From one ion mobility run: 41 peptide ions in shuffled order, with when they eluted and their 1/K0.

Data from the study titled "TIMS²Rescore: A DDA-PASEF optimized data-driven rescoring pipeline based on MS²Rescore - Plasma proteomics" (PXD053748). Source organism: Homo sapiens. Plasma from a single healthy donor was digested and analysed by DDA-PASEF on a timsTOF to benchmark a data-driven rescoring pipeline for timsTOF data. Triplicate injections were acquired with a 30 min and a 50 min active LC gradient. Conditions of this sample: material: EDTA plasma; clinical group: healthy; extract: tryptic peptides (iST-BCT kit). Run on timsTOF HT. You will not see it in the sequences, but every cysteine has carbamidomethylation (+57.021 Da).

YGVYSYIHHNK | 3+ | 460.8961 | 16.0 min | 0.754
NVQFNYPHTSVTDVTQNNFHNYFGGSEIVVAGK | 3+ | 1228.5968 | 29.0 min | 1.149
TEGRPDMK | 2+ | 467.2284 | 7.7 min | 0.789
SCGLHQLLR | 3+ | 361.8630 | 17.7 min | 0.723
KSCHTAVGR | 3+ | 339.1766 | 3.4 min | 0.696
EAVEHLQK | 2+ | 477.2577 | 9.2 min | 0.822
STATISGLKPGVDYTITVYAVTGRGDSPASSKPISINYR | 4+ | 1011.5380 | 28.3 min | 1.109
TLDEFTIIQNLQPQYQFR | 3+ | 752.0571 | 32.3 min | 0.901
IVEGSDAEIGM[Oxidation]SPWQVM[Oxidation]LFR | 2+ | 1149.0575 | 31.7 min | 1.222
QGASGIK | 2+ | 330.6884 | 6.8 min | 0.662
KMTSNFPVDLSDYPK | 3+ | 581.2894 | 25.6 min | 0.812
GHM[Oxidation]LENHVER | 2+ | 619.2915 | 8.0 min | 0.892
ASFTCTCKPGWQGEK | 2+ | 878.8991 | 16.3 min | 1.088
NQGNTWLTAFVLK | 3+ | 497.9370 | 32.3 min | 0.774
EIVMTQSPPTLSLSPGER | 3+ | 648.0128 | 27.5 min | 0.902
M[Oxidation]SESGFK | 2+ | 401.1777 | 8.7 min | 0.747
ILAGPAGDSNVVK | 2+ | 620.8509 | 18.7 min | 0.935
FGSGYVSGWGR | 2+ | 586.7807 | 22.7 min | 0.892
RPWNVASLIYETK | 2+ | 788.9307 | 28.2 min | 1.032
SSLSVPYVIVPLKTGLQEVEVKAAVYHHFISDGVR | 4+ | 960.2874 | 31.9 min | 1.144
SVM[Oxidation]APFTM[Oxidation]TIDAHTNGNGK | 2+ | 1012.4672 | 20.8 min | 1.190
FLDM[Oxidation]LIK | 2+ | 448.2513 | 26.8 min | 0.790
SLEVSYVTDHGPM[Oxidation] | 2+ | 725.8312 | 21.8 min | 0.975
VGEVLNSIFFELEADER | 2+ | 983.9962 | 33.1 min | 1.156
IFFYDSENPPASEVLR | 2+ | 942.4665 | 30.1 min | 1.118
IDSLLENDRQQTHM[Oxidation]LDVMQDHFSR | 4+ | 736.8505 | 23.6 min | 0.963
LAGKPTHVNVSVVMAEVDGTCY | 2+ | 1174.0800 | 27.2 min | 1.253
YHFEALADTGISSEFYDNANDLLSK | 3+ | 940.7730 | 31.5 min | 1.021
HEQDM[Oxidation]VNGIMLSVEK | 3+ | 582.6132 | 22.9 min | 0.862
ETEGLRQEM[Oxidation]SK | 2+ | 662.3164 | 8.4 min | 0.933
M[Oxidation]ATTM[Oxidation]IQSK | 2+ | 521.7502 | 9.0 min | 0.823
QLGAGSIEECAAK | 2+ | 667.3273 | 17.4 min | 0.949
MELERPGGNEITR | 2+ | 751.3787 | 17.1 min | 1.014
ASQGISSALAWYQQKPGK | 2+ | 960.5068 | 26.5 min | 1.245
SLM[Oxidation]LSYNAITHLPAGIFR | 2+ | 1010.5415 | 31.7 min | 1.251
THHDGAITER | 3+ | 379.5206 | 7.0 min | 0.680
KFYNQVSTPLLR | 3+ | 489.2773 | 22.8 min | 0.821
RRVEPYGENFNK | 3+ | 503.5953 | 12.5 min | 0.785
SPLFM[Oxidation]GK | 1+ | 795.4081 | 16.5 min | 1.134
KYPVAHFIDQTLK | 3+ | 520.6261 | 22.7 min | 0.868
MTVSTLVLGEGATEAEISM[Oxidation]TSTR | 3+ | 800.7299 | 29.6 min | 1.029